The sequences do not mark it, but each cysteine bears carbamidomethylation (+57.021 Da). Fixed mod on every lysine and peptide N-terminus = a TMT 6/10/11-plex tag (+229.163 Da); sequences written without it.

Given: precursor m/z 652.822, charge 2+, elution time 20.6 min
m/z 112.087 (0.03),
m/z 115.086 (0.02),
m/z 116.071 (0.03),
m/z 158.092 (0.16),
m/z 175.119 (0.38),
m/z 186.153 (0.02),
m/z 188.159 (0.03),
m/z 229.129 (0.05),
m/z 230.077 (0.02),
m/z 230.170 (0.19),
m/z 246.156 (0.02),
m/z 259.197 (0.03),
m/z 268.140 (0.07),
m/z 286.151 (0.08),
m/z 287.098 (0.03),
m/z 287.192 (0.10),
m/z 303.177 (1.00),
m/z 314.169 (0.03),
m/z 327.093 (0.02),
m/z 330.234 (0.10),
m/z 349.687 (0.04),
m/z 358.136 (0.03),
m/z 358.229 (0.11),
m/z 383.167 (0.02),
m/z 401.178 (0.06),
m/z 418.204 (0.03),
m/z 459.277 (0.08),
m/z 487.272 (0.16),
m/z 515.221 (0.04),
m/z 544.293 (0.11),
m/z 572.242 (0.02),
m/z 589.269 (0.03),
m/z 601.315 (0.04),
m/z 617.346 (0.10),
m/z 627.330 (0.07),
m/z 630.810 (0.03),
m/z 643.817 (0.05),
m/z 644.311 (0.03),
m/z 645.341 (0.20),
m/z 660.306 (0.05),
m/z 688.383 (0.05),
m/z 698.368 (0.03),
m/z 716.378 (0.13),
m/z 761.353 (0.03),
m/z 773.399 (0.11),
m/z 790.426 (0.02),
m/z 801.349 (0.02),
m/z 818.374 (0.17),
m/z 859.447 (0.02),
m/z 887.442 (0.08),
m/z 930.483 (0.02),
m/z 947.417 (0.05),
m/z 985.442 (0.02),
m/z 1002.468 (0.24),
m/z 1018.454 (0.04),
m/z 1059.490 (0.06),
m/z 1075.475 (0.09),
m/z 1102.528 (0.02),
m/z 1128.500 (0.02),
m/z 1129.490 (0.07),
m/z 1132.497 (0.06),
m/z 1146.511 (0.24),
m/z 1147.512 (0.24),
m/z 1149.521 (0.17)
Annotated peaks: 112.09 -> imm R-NH3, 158.09 -> y1-NH3, 175.12 -> y1, 229.13 -> y2-NH3, 230.08 -> int(ND), 230.17 -> intact tag, 246.16 -> y2, 259.20 -> a1, 286.15 -> y3-NH3, 287.10 -> int(GND), 287.19 -> b1, 303.18 -> y3, 330.23 -> a2, 358.14 -> int(AGND), 358.23 -> b2, 401.18 -> y4-NH3, 418.20 -> y4, 459.28 -> a3, 487.27 -> b3, 515.22 -> y5-NH3, 544.29 -> b4, 572.24 -> y6-NH3, 589.27 -> y6, 617.35 -> a5, 627.33 -> b5-H2O, 643.82 -> parent-H2O++, 644.31 -> parent-NH3++, 645.34 -> b5, 660.31 -> y7, 688.38 -> a6, 698.37 -> b6-H2O, 716.38 -> b6, 761.35 -> y8, 773.40 -> b7, 801.35 -> y9-NH3, 818.37 -> y9, 859.45 -> a8, 887.44 -> b8, 947.42 -> y10, 985.44 -> b9-NH3, 1002.47 -> b9, 1018.45 -> y11, 1059.49 -> b10
Sequence: GAEGTAGNDGAR [0.99]
Explained intensity: 77%
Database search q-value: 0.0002
Precursor neutral mass: 1303.629 Da
Order taken from the database: none

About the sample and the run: Species listed for the study: Homo sapiens and Mus musculus. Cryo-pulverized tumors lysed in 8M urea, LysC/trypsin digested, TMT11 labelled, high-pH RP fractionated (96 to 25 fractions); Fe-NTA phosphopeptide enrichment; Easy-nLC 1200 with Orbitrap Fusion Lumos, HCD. Recorded for this sample: material: patient-derived xenograft tumor; clinical group: ER-positive breast cancer; fraction: 04. Protein digestion was performed with trypsin. Fragmented using HCD.